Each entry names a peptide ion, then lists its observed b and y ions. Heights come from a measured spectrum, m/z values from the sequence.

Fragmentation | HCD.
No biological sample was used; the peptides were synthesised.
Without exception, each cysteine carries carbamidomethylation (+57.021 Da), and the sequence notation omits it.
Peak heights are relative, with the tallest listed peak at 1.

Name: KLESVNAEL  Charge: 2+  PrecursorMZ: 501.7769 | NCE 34
132.102	1.000 <y(1)>
242.186	0.070 <b(2)>
261.145	0.060 <y(2)>
279.168	0.030 <b(5)(2+)>
332.182	0.020 <y(3)>
336.190	0.110 <b(6)(2+)>
371.229	0.180 <b(3)>
371.708	0.120 <b(7)(2+)>
458.261	0.170 <b(4)>
557.329	0.330 <b(5)>
671.372	0.500 <b(6)>
742.409	0.550 <b(7)>
871.452	0.290 <b(8)>

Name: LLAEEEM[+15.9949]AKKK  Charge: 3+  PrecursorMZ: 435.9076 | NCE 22
147.113	0.020 <y(1)>
227.175	0.230 <b(2)>
298.213	0.010 <b(3)>
440.234	0.030 <y(7)(2+)>
504.755	0.060 <y(8)(2+)>
540.274	1.000 <y(9)(2+)>
596.816	0.180 <y(10)(2+)>

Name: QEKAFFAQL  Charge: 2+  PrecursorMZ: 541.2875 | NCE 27
132.102	0.634 <y(1)>
258.108	0.155 <b(2)>
260.160	0.662 <y(2)>
331.198	0.155 <y(3)>
376.192	0.099 <b(6)(2+)>
386.203	0.056 <b(3)>
411.711	0.620 <b(7)(2+)>
457.241	0.141 <b(4)>
475.740	0.408 <b(8)(2+)>
478.266	0.070 <y(4)>
604.309	0.268 <b(5)>
625.334	0.042 <y(5)>
751.377	0.451 <b(6)>
822.414	1.000 <b(7)>
824.466	0.225 <y(7)>
950.473	0.225 <b(8)>
953.509	0.070 <y(8)>

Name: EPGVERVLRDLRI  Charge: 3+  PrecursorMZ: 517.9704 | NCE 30
288.203	0.235 <y(2)>
401.287	0.706 <y(3)>
518.799	0.059 <b(9)(2+)>
520.838	0.176 <y(8)(2+)>
576.312	1.000 <b(10)(2+)>
663.404	0.118 <y(11)(2+)>

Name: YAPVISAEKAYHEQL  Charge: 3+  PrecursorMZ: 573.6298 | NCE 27
132.102	0.043 <y(1)>
235.108	0.333 <b(2)>
260.160	0.043 <y(2)>
389.203	0.029 <y(3)>
480.263	0.014 <b(9)(2+)>
526.262	0.058 <y(4)>
588.288	0.087 <y(10)(2+)>
597.314	0.029 <b(11)(2+)>
644.830	0.333 <y(11)(2+)>
689.325	0.029 <y(5)>
694.364	0.116 <y(12)(2+)>
742.891	1.000 <y(13)(2+)>
760.362	0.043 <y(6)>
778.409	0.101 <y(14)(2+)>
888.457	0.029 <y(7)>
959.520	0.014 <b(9)>
1017.500	0.029 <y(8)>
1088.537	0.029 <y(9)>
1175.569	0.058 <y(10)>
1288.653	0.043 <y(11)>

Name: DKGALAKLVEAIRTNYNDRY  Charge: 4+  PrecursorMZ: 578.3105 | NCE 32
182.081	0.162 <y(1)>
244.129	0.081 <b(2)>
284.130	0.020 <y(4)(2+)>
338.182	0.081 <y(2)>
372.188	0.040 <b(4)>
399.248	0.081 <b(8)(2+)>
448.782	0.030 <b(9)(2+)>
485.272	0.040 <b(5)>
542.946	0.020 <y(13)(3+)>
551.257	0.020 <y(8)(2+)>
556.309	0.141 <b(6)>
585.644	0.081 <y(14)(3+)>
607.799	0.091 <y(9)(2+)>
609.323	0.051 <y(15)(3+)>
643.318	0.263 <y(10)(2+)>
647.018	0.091 <y(16)(3+)>
670.697	0.101 <y(17)(3+)>
684.404	0.121 <b(7)>
689.704	1.000 <y(18)(3+)>
707.839	0.889 <y(11)(2+)>
732.403	0.051 <y(19)(3+)>
757.373	0.788 <y(12)(2+)>
797.488	0.020 <b(8)>
813.915	0.576 <y(13)(2+)>
877.963	0.172 <y(14)(2+)>
913.481	0.111 <y(15)(2+)>

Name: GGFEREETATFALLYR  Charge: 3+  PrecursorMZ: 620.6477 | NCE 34
115.050	0.010 <b(2)>
175.119	0.220 <y(1)>
262.119	0.020 <b(3)>
338.182	0.240 <y(2)>
403.177	0.020 <b(7)(2+)>
451.266	0.440 <y(3)>
453.701	0.030 <b(8)(2+)>
489.220	0.030 <b(9)(2+)>
539.744	0.050 <b(10)(2+)>
564.350	0.710 <y(4)>
613.278	0.020 <b(11)(2+)>
635.388	1.000 <y(5)>
676.305	0.050 <b(6)>
735.391	0.020 <y(12)(2+)>
782.456	0.520 <y(6)>
799.912	0.030 <y(13)(2+)>
805.348	0.200 <b(7)>
873.446	0.020 <y(14)(2+)>
883.504	0.310 <y(7)>
906.395	0.170 <b(8)>
954.541	0.070 <y(8)>
977.432	0.210 <b(9)>
1055.588	0.030 <y(9)>
1078.480	0.160 <b(10)>
1225.548	0.030 <b(11)>
1296.585	0.040 <b(12)>

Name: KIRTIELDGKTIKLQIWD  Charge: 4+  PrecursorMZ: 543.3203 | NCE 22
134.045	0.214 <y(1)>
320.124	0.286 <y(2)>
485.290	0.214 <b(8)(2+)>
577.848	0.143 <b(10)(2+)>
580.024	0.071 <b(15)(3+)>
601.351	0.143 <y(10)(2+)>
617.719	1.000 <b(16)(3+)>
679.745	0.428 <b(17)(3+)>

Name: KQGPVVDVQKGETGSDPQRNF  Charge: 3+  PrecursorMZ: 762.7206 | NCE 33
166.086	0.020 <y(1)>
257.161	0.100 <b(2)>
280.129	0.010 <y(2)>
314.182	0.050 <b(3)>
331.174	0.010 <y(5)(2+)>
436.230	0.030 <y(3)>
510.303	0.060 <b(5)>
564.289	0.010 <y(4)>
568.825	0.030 <b(11)(2+)>
609.372	0.070 <b(6)>
633.346	0.040 <b(12)(2+)>
661.342	1.000 <y(5)>
668.318	0.120 <y(12)(2+)>
683.870	0.030 <b(13)(2+)>
724.399	0.160 <b(7)>
732.347	0.030 <y(13)(2+)>
776.369	0.030 <y(6)>
781.882	0.040 <y(14)(2+)>
813.410	0.130 <b(16)(2+)>
823.467	0.110 <b(8)>
839.395	0.070 <y(15)(2+)>
863.401	0.050 <y(7)>
888.929	0.070 <y(16)(2+)>
920.422	0.150 <y(8)>
951.526	0.120 <b(9)>
986.990	0.050 <y(18)(2+)>
1015.500	0.200 <y(19)(2+)>
1021.470	0.180 <y(9)>
1079.530	0.030 <y(20)(2+)>
1150.512	0.050 <y(10)>
1207.534	0.260 <y(11)>
1335.629	0.050 <y(12)>
1463.687	0.020 <y(13)>

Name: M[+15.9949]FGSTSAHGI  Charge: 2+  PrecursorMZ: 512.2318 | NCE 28
189.123	0.030 <y(2)>
293.153	0.020 <y(6)(2+)>
295.111	0.480 <b(2)>
326.182	0.200 <y(3)>
352.133	0.140 <b(3)>
397.219	0.070 <y(4)>
418.174	0.110 <b(8)(2+)>
438.714	0.010 <y(9)(2+)>
439.165	0.050 <b(4)>
446.685	0.080 <b(9)(2+)>
484.251	0.170 <y(5)>
585.299	0.200 <y(6)>
672.331	0.240 <y(7)>
698.281	0.020 <b(7)>
729.353	1.000 <y(8)>
876.421	0.190 <y(9)>

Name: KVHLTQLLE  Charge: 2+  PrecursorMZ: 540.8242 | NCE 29
148.060	0.320 <y(1)>
228.171	0.020 <b(2)>
261.145	0.420 <y(2)>
354.214	0.180 <b(6)(2+)>
365.230	0.090 <b(3)>
374.229	0.030 <y(3)>
410.756	1.000 <b(7)(2+)>
467.298	0.520 <b(8)(2+)>
478.314	0.090 <b(4)>
502.287	0.020 <y(4)>
579.361	0.050 <b(5)>
603.335	0.020 <y(5)>
707.420	0.210 <b(6)>
716.419	0.010 <y(6)>
820.504	0.670 <b(7)>
853.478	0.030 <y(7)>
933.588	0.150 <b(8)>

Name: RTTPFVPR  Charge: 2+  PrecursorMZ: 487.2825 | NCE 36
175.119	0.868 <y(1)>
258.156	0.044 <b(2)>
272.172	0.485 <y(2)>
308.184	0.221 <y(5)(2+)>
359.204	0.265 <b(3)>
371.240	0.177 <y(3)>
456.257	0.074 <b(4)>
518.309	0.074 <y(4)>
603.325	1.000 <b(5)>
615.361	0.809 <y(5)>
702.393	0.765 <b(6)>
716.409	0.353 <y(6)>
799.446	0.162 <b(7)>
817.457	0.794 <y(7)>

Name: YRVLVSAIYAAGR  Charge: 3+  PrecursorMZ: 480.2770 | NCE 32
175.119	0.110 <y(1)>
232.140	0.060 <y(2)>
269.143	0.050 <y(5)(2+)>
303.178	0.260 <y(3)>
320.172	0.020 <b(2)>
359.716	0.020 <b(6)(2+)>
374.215	0.580 <y(4)>
395.235	0.020 <b(7)(2+)>
419.240	0.020 <b(3)>
532.324	0.100 <b(4)>
537.278	1.000 <y(5)>
631.393	0.070 <b(5)>
650.362	0.150 <y(6)>
718.425	0.120 <b(6)>
721.399	0.050 <y(7)>
789.462	0.620 <b(7)>
808.431	0.050 <y(8)>
902.546	0.240 <b(8)>
1065.609	0.010 <b(9)>